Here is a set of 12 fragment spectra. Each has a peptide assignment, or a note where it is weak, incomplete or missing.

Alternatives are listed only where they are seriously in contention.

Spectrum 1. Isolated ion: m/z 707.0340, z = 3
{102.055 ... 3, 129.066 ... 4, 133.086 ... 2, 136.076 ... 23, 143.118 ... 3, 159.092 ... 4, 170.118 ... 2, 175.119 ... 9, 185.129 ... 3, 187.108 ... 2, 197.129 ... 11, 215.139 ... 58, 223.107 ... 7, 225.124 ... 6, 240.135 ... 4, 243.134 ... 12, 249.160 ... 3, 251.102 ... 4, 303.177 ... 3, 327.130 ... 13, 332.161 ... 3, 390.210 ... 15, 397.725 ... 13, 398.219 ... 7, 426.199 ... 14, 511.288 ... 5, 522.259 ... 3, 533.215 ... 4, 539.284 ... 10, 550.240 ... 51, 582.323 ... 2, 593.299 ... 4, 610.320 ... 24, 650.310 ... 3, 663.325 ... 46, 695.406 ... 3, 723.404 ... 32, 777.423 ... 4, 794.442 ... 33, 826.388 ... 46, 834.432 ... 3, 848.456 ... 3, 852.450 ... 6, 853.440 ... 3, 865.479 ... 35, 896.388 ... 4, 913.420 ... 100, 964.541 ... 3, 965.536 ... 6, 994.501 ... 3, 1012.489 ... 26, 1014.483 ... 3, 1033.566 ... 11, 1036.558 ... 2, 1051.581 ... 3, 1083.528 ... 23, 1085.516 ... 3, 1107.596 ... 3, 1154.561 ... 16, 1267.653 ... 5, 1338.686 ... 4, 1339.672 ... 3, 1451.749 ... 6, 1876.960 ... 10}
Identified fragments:
- 913.420: y7
- 215.139: a2
- 550.240: y4
- 663.325: y5
- 826.388: y6
- 1012.489: y8
- 610.320: int PNN[+0.9840]VLA
- 1083.528: y9
- 136.076: imm(Y)
- 1154.561: y10
- 390.210: y3
- 426.199: int PNN[+0.9840]V
- 327.130: int PNN[+0.9840]
- 243.134: b2
- 539.284: int PNN[+0.9840]VL
- 1876.960: y17
- 175.119: y1
- 223.107: int SY-CO
- 225.124: b2-H2O
- 965.536: b9
- 852.450: b8
- 1267.653: y11
- 1338.686: y12
- 896.388: y7-NH3
- 251.102: int SY
- 533.215: y4-NH3
- 834.432: b8-H2O
- 1107.596: b11
- 650.310: b6-H2O
- 303.177: y2
- 102.055: a1
- 185.129: int LA
- 187.108: int VS
- 1036.558: b10
Candidate peptides:
  EIPNN[+0.9840]VLALAAVSYLC[+57.0215]SQR: possible, 60%
  EIPN[+0.9840]NVLALAAVSYLC[+57.0215]SQR: possible, 40%
The peaks do not settle the modification site.

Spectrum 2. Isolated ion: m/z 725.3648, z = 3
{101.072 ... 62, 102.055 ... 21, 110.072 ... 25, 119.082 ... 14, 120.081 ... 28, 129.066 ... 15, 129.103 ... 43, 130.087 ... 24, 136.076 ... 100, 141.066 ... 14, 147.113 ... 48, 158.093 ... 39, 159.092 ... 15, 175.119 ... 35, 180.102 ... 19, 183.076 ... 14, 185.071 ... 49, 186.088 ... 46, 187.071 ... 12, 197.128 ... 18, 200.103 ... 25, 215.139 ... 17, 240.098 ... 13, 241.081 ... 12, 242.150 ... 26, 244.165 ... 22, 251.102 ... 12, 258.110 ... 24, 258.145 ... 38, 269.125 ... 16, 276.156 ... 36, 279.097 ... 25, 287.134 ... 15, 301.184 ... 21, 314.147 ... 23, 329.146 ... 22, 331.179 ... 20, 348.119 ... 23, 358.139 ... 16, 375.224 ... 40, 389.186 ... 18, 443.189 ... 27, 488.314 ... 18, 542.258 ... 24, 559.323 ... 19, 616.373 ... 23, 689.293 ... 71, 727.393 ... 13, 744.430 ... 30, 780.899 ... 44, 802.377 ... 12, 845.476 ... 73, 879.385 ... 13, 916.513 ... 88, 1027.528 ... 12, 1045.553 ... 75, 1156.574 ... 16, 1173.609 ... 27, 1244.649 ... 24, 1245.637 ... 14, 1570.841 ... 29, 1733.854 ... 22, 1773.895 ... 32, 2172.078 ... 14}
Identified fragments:
- 916.513: y8
- 1045.553: y9
- 845.476: y7
- 689.293: b6
- 101.072: imm(Q)
- 147.113: y1
- 186.088: b2
- 129.103: y1-H2O
- 375.224: y3
- 158.093: a2
- 258.145: y2-H2O
- 276.156: y2
- 744.430: y6
- 443.189: b4
- 1173.609: y10
- 242.150: int LQ
- 200.103: int AQ
- 1244.649: y11
- 130.087: y1-NH3
- 542.258: b5
- 258.110: int QQ[+0.9840]
- 314.147: b3
- 616.373: y5
- 329.146: int AQQ[+0.9840]
- 102.055: imm(E)
- 389.186: int M[+15.9949]LQ
- 488.314: y4
- 1156.574: y10-NH3
- 727.393: y6-NH3
- 802.377: b7
Candidate peptides:
  NAQQ[+0.9840]VM[+15.9949]LQAQEATQQLVEK: probable, 90%

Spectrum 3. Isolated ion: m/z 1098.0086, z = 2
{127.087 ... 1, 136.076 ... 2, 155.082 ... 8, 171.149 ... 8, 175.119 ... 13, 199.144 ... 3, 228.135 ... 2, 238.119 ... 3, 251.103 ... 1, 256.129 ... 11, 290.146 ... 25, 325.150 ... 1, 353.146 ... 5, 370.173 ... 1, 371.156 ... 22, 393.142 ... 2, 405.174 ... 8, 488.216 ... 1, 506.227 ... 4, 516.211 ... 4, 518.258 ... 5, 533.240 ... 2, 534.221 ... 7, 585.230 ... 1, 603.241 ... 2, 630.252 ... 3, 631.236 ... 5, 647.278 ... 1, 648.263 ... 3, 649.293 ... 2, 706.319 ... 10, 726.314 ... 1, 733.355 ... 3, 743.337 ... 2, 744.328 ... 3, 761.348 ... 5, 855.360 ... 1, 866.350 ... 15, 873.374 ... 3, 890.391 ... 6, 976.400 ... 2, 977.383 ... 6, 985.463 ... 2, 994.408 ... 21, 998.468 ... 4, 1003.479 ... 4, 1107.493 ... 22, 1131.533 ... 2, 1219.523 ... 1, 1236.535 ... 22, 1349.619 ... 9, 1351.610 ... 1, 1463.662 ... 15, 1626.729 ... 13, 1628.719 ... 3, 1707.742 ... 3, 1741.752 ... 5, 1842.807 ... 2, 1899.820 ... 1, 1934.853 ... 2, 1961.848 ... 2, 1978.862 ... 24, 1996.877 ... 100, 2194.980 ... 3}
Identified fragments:
- 1996.877: y17
- 290.146: y2
- 1978.862: y17-H2O
- 1236.535: y10
- 1107.493: y9
- 371.156: int PGTN[+0.9840]
- 994.408: y8
- 866.350: y7
- 1463.662: y12
- 1626.729: y13
- 175.119: y1
- 256.129: int PGT
- 706.319: y6
- 1349.619: y11
- 405.174: y3
- 155.082: int PG
- 171.149: a2
- 534.221: int PGTN[+0.9840]Y
- 977.383: y8-NH3
- 518.258: y4
- 1741.752: y14
- 506.227: int N[+0.9840]YNL
- 199.144: b2
- 648.263: int PGTN[+0.9840]YN
- 238.119: int PGT-H2O
- 649.293: y5
- 228.135: int NL
- 1842.807: y15
- 976.400: y8-H2O
- 393.142: int N[+0.9840]YN
- 136.076: imm(Y)
- 1899.820: y16
- 127.087: int PG-CO
Candidate peptides:
  VVPGTN[+0.9840]YNLEIQC[+57.0215]GMIDDR: confident, 99%

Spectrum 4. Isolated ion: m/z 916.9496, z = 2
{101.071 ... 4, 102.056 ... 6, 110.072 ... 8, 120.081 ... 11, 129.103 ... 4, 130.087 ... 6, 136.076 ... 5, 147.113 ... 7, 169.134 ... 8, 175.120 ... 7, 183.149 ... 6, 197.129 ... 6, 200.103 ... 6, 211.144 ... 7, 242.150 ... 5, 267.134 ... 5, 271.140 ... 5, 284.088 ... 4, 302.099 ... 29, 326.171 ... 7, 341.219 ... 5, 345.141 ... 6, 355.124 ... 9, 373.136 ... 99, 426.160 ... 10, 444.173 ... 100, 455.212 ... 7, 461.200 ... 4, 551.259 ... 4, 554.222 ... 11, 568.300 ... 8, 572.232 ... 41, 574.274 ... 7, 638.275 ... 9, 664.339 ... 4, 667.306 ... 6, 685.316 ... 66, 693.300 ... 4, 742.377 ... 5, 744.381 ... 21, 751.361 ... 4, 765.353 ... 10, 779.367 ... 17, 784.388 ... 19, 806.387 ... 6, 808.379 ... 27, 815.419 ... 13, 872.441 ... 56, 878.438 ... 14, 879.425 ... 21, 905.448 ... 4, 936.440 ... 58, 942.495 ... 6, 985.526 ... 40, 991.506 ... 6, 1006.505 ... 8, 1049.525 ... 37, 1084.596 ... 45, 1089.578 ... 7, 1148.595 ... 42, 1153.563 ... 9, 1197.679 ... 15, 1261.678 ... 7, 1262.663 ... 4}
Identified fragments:
- 444.173: b5
- 373.136: b4
- 685.316: b7
- 936.440: y9
- 872.441: y9-CH4SO
- 1084.596: y11-CH4SO
- 1148.595: y11
- 572.232: b6
- 985.526: y10-CH4SO
- 1049.525: y10
- 302.099: b3
- 808.379: y7
- 744.381: y7-CH4SO
- 879.425: y8
- 784.388: b8
- 1197.679: y12-CH4SO
- 815.419: y8-CH4SO
- 554.222: b6-H2O
- 426.160: b5-H2O
- 638.275: y5
- 355.124: b4-H2O
- 175.120: y1
- 1261.678: y12
- 574.274: y5-CH4SO
- 200.103: int AQ
- 667.306: b7-H2O
- 102.056: a1
- 345.141: a4
- 271.140: int AAQ
- 242.150: int QI
- 341.219: int QIV
- 751.361: y6
- 284.088: b3-H2O
- 101.071: imm(Q)
Candidate peptides:
  [+27.9949]-TGDAAQIVIGAGINM[+15.9949]AMR: possible, 55%
  [+27.9949]-TGDAAQIVIGAGINMAM[+15.9949]R: unlikely, 30%
The peaks do not settle the modification site.

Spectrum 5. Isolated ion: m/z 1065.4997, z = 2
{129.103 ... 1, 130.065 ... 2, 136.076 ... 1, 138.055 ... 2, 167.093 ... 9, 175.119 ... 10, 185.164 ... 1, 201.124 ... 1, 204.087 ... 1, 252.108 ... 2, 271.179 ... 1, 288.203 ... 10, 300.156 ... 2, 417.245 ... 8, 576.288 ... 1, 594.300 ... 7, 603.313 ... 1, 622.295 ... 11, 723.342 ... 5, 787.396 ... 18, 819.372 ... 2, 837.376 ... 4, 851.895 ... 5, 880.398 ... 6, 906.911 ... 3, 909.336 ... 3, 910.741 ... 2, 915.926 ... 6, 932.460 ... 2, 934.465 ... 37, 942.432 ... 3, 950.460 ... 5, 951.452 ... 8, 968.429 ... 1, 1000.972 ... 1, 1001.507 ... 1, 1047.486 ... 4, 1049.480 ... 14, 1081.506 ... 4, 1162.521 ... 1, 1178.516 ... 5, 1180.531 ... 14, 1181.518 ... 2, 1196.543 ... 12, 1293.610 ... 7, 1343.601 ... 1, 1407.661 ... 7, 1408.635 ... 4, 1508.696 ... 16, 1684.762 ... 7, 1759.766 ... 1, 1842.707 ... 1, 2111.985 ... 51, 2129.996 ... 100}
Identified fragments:
- 2129.996: precursor
- 934.465: y8
- 787.396: y7
- 1508.696: y13
- 1180.531: y10
- 1049.480: y9
- 1196.543: b11
- 622.295: b6
- 175.119: y1
- 288.203: y2
- 417.245: y3
- 951.452: y17++
- 1293.610: y11
- 1407.661: y12
- 594.300: a6
- 1684.762: y14-H2O
- 880.398: y15++
- 915.926: y16++
- 1178.516: b11-H2O
- 723.342: b7
- 950.460: b9
- 851.895: y14++
- 837.376: b8
- 1081.506: b10
- 906.911: y16-H2O++
- 942.432: y17-H2O++
- 252.108: int GH[+57.0215]
- 932.460: b9-H2O
- 819.372: b8-H2O
- 300.156: b3
- 1000.972: y18++
- 201.124: a2
- 603.313: y5
- 271.179: y2-NH3
- 1343.601: b12
- 1162.521: y10-H2O
Candidate peptides:
  EVAAGH[+57.0215]TNIMDFPSADEIR: likely, 75%

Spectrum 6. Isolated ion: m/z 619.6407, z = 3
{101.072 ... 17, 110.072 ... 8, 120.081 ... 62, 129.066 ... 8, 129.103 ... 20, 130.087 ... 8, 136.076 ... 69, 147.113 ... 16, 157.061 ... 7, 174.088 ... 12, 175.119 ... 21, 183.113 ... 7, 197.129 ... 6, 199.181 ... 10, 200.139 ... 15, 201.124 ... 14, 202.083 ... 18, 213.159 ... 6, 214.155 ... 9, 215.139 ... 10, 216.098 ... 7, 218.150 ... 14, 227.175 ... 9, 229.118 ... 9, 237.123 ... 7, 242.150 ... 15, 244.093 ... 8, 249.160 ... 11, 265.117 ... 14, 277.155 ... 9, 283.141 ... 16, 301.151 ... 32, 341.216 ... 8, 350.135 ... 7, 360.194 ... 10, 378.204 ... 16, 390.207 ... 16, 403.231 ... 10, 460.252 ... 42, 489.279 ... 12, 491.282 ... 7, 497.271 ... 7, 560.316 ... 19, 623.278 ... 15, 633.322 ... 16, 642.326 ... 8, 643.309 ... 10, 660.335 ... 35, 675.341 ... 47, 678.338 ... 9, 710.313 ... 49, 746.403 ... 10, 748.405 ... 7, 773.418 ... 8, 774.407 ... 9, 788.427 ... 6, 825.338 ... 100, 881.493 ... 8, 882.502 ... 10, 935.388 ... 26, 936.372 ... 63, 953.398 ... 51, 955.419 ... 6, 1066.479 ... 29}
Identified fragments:
- 825.338: y8
- 136.076: imm(Y)
- 936.372: y9-NH3
- 953.398: y9
- 710.313: y7
- 460.252: y5
- 660.335: b6-H2O
- 301.151: b3
- 1066.479: y10
- 935.388: y9-H2O
- 129.103: y1-H2O
- 202.083: b2
- 101.072: imm(Q)
- 147.113: y1
- 283.141: b3-H2O
- 378.204: int LTY
- 623.278: y6
- 200.139: y2-H2O
- 242.150: int LQ
- 201.124: y2-NH3
- 218.150: y2
- 265.117: int TY
- 174.088: a2
- 249.160: int YL-CO
- 215.139: int LT
- 360.194: int LTY-H2O
- 403.231: y4
- 199.181: int LL-CO
- 774.407: b7-NH3
- 277.155: int YL
- 214.155: int LQ-CO
- 227.175: int LL
- 678.338: b6
- 773.418: b7-H2O
- 130.087: y1-NH3
- 244.093: int QD
- 216.098: int QD-CO
- 237.123: int TY-CO
- 497.271: b5-H2O
- 197.129: int LT-H2O
- 213.159: int VL
Candidate peptides:
  NSVLTYLLQDSM[+31.9898]GGQAK: probable, 90%

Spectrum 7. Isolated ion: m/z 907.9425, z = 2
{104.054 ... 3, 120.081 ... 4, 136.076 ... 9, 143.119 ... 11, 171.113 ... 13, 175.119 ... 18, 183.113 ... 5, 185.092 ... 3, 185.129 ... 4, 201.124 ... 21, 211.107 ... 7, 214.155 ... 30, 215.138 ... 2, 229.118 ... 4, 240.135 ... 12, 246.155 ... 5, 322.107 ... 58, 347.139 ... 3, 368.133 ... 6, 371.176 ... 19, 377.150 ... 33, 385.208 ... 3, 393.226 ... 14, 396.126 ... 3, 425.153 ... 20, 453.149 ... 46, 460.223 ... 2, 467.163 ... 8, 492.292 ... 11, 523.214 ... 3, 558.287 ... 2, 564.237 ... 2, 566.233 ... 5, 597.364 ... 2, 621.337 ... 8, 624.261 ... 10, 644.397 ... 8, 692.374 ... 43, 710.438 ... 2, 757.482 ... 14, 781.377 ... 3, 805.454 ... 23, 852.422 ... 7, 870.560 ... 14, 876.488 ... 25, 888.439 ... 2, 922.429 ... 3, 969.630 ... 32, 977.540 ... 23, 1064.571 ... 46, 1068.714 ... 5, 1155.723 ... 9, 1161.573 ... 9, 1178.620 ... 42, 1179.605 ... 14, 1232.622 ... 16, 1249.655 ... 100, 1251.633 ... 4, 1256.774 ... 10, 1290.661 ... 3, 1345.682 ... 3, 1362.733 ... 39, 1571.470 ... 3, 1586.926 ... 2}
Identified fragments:
- 1249.655: y12
- 322.107: b3
- 1064.571: y10
- 453.149: b4
- 692.374: y6
- 1178.620: y11
- 1362.733: y13
- 876.488: y8
- 977.540: y9
- 805.454: y7
- 201.124: int EV-CO
- 425.153: a4
- 175.119: y1
- 1232.622: y12-NH3
- 393.226: y3
- 171.113: b2
- 492.292: y4
- 143.119: a2
- 467.163: int C[+47.9847]MIA
- 621.337: y5
- 211.107: int EV-H2O
- 566.233: b5
- 246.155: y2
- 185.129: int IA
- 120.081: imm(F)
- 229.118: int EV
- 385.208: int AIAE
- 104.054: imm(M)
- 396.126: int C[+47.9847]MI
Candidate peptides:
  AVC[+47.9847]MIANSTAIAEVFAR: probable, 90%

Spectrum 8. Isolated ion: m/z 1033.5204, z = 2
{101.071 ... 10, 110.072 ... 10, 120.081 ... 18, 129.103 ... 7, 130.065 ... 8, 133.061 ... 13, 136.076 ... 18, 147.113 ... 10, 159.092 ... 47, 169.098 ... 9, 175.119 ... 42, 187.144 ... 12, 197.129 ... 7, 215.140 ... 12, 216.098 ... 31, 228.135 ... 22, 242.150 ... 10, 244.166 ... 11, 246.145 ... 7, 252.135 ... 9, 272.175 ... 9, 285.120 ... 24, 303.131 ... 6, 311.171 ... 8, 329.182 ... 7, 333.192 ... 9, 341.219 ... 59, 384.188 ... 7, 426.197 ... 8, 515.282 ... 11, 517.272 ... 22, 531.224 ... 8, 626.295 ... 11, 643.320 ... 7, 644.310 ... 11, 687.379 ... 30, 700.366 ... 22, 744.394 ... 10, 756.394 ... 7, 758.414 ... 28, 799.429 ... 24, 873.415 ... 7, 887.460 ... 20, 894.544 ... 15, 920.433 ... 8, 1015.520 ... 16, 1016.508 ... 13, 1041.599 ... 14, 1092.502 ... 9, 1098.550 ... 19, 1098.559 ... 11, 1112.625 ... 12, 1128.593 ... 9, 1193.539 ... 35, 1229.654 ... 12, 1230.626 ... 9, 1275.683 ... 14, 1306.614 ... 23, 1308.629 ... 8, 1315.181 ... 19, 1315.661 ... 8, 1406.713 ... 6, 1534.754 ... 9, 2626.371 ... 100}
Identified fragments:
- 341.219: y3
- 216.098: b2
- 285.120: b3-H2O
- 120.081: imm(F)
- 136.076: imm(Y)
- 1041.599: y9
- 1112.625: y10
- 244.166: y2
- 101.071: imm(Q)
- 147.113: y1
- 129.103: y1-H2O
- 384.188: b4-H2O
- 303.131: b3
Candidate peptides:
  SQSVEGAMYAFPTIELPPK with an M+1 precursor: confident, 99%

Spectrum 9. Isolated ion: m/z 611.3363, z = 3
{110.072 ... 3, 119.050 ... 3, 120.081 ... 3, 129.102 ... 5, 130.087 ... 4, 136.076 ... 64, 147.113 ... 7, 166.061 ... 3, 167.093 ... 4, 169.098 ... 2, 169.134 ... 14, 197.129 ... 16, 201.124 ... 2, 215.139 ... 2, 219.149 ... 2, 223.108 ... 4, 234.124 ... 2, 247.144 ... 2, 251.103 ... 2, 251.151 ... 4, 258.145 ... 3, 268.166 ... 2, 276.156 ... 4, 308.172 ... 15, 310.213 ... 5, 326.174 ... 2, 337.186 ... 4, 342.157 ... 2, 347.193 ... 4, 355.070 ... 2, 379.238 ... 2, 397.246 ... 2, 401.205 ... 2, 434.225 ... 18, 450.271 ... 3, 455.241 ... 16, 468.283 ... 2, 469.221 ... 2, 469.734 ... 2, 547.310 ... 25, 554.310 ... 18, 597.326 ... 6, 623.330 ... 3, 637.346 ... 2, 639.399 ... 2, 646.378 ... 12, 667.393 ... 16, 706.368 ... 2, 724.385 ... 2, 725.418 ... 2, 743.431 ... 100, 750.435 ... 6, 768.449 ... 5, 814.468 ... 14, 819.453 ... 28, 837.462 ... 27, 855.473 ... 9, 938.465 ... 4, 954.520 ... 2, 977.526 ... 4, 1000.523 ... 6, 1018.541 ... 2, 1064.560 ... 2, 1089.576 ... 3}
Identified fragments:
- 743.431: y7
- 136.076: imm(Y)
- 837.462: b7-H2O
- 547.310: y5
- 434.225: y4
- 554.310: b4
- 197.129: int PV
- 455.241: b3
- 667.393: b5
- 308.172: b2
- 814.468: y8
- 169.134: int PV-CO
- 646.378: y6
- 855.473: b7
- 147.113: y1
- 1000.523: b8-H2O
- 750.435: b6-H2O
- 597.326: int PVISAE
- 768.449: b6
- 310.213: int PVI
- 129.102: y1-H2O
- 347.193: y3
- 223.108: int SY-CO
- 130.087: y1-NH3
- 977.526: y9
- 276.156: y2
- 1089.576: b9
- 258.145: y2-H2O
- 120.081: imm(F)
- 110.072: imm(H)
- 468.283: int PVISA
- 251.103: int SY
- 397.246: int PVIS
- 725.418: y7-H2O
- 401.205: int ISAE
- 342.157: int H[+57.0215]F
- 169.098: int AP
- 268.166: int APV
- 1018.541: b8
- 215.139: int LT
- 1064.560: y10
- 219.149: int FV-CO
- 639.399: a5
- 247.144: int FV
- 201.124: int IS
Candidate peptides:
  IH[+57.0215]FVLTSYAPVISAEK: possible, 55%
  [+57.0215]-IHFVLTSYAPVISAEK: unlikely, 15%
The peaks do not settle the modification site.

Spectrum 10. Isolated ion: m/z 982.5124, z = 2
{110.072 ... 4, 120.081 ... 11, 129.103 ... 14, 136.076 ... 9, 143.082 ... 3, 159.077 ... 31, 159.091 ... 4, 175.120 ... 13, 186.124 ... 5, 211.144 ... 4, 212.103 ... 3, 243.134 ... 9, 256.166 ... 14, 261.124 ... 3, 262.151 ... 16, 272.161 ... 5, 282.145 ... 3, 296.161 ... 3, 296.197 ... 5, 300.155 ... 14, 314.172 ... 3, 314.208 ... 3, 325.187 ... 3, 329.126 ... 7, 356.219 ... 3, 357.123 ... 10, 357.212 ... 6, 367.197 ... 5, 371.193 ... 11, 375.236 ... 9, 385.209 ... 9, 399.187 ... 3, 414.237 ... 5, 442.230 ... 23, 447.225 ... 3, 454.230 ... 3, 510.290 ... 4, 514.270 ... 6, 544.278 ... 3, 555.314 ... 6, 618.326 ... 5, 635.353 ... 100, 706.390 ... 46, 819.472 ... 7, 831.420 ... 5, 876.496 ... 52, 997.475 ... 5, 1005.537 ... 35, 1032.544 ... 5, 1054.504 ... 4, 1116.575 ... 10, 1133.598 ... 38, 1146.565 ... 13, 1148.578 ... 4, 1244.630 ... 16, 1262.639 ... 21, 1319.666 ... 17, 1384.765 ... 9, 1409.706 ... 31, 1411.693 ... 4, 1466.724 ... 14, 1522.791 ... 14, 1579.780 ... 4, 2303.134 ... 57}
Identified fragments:
- 635.353: y5
- 876.496: y8
- 706.390: y6
- 1133.598: y10
- 1005.537: y9
- 1409.706: y12
- 442.230: b4
- 1262.639: y11
- 1244.630: y11-H2O
- 262.151: y2
- 1522.791: y13
- 256.166: b3
- 300.155: int LE[+57.0215]
- 175.120: y1
- 120.081: imm(F)
- 371.193: int ALE[+57.0215]
- 1116.575: y10-NH3
- 375.236: y3
- 136.076: imm(Y)
- 819.472: y7
- 555.314: b5
- 414.237: a4
- 618.326: y5-NH3
- 831.420: b7
- 272.161: int LE[+57.0215]-CO
- 282.145: int LE[+57.0215]-H2O
- 447.225: int E[+57.0215]LF
- 143.082: b2
- 261.124: int PY
Candidate peptides:
  AALE[+57.0215]LFEQEGLAPYLSR: likely, 75%

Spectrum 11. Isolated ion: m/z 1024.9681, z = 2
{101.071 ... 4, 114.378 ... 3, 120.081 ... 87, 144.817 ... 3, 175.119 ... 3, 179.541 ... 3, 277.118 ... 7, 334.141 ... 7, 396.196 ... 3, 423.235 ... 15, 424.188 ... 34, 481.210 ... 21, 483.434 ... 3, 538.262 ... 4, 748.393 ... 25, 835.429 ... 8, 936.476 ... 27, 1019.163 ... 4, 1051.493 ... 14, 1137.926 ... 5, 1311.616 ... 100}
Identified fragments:
- 1311.616: y11
- 120.081: imm(F)
- 424.188: b3
- 936.476: y8
- 748.393: y6
- 481.210: b4
- 423.235: y3
- 1051.493: y9
- 835.429: y7
- 334.141: int FGE
- 277.118: b2
- 538.262: y4
- 101.071: imm(Q)
- 396.196: a3
- 175.119: y1
Candidate peptides:
  [+27.9949]-TFFGEQPYDTSPIDFTR: likely, 75%
  T[+27.9949]FFGEQPYDTSPIDFTR: unlikely, 15%
The peaks do not settle the modification site.

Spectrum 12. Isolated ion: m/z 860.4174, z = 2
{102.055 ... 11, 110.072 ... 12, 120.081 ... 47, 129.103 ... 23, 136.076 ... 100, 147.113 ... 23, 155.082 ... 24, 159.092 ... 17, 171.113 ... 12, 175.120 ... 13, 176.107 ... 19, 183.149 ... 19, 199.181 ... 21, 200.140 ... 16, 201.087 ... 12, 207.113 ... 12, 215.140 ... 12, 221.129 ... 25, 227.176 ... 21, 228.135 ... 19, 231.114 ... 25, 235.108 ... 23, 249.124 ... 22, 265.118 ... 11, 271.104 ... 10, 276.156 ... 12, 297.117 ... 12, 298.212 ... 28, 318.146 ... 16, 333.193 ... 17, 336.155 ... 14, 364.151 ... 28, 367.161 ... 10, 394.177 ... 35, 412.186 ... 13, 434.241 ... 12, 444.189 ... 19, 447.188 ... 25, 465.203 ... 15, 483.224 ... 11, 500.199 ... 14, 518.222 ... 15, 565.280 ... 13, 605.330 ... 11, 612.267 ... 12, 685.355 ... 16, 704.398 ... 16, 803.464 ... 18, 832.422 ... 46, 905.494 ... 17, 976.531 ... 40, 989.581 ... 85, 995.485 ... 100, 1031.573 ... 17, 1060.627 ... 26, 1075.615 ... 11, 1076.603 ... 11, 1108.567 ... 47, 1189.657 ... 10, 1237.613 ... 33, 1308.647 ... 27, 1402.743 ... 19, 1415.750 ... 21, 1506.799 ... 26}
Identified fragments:
- 995.485: y8
- 136.076: imm(Y)
- 1108.567: y9
- 120.081: imm(F)
- 832.422: y7
- 394.177: b3-H2O
- 1237.613: y10
- 364.151: int YAE
- 1308.647: y11
- 231.114: b2-H2O
- 221.129: a2
- 235.108: int YA
- 129.103: y1-H2O
- 147.113: y1
- 249.124: b2
- 444.189: int FD[-18.0106]QA
- 685.355: y6
- 318.146: int TYA-H2O
- 336.155: int TYA
- 412.186: b3
- 276.156: y2
- 207.113: int YA-CO
- 612.267: b5
- 201.087: int AE
- 265.118: int TY
- 483.224: b4
- 102.055: imm(E)
Candidate peptides:
  FTYAEIYFD[-18.0106]QAIEK: probable, 85%

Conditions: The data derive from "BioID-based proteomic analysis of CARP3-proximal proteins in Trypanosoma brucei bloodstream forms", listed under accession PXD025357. Organism of origin: Trypanosoma brucei. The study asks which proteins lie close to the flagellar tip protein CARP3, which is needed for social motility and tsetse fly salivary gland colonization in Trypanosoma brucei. Protease for the digest: trypsin. The instrument in this experiment was Q Exactive. These are deconvoluted peaks, so an ion of higher charge, the precursor included, can appear at its 1+ m/z.